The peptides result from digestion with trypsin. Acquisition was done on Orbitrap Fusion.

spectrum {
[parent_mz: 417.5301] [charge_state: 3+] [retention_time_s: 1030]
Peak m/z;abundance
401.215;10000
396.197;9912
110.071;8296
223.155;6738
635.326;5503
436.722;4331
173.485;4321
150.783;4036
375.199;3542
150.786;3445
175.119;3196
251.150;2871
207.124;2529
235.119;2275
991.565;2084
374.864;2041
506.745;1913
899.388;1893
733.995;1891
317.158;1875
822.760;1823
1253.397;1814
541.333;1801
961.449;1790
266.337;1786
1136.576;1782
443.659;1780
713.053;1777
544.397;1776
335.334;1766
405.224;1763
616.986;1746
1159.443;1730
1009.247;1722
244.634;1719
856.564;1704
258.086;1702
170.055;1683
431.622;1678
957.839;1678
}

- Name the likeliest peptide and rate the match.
  HLAM(ox)M(ox)PHPER
Confidence in the match: secure

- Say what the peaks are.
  [(401.22, "y3"), (396.20, "parent-CH4SO 3+"), (110.07, "immonium H"), (223.16, "a2"), (635.33, "y5"), (175.12, "y1"), (251.15, "b2"), (405.22, "b4-CH4SO")]